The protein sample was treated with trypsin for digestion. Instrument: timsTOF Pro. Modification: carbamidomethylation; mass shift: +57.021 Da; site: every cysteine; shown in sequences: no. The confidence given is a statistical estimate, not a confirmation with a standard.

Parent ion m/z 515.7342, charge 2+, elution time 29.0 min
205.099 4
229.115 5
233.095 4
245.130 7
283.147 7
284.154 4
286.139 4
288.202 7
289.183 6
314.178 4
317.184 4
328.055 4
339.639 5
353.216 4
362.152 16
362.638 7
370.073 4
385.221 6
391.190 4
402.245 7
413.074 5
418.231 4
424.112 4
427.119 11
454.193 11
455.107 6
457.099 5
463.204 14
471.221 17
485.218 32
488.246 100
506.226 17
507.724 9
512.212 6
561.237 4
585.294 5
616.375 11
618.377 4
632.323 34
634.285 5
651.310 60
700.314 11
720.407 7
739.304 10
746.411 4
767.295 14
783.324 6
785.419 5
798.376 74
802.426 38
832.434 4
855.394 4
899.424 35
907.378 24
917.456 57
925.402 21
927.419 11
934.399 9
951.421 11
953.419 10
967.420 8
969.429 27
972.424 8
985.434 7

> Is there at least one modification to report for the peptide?
Modifications to report: none.

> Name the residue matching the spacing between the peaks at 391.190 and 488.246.
Subtraction gives 97.056, which matches the residue mass of proline (P) (97.053).

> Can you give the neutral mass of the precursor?
1029.454 Da, obtained as 2 × (m/z − 1.00728).

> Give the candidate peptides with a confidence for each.
MTFYPTDR, 0.99

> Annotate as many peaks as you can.
- y3 +TDR, 391.19
- y4 +P, 488.25
- y5 +Y, 651.31
- y6 +F, 798.38
- y7 +T, 899.42
- b2 +MT, 233.10
- y4-NH3, 471.22
- y5-NH3, 634.29
- b3-H2O, 362.15
- a2, 205.10

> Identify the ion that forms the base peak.
The signal at m/z 488.246 is annotated y4: the last 4 residues (PTDR), charge 1+.

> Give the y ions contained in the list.
y3, y4, y5, y6 and y7.

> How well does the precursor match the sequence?
Calculation gives m/z 515.7368, hence an error of -5.0 ppm.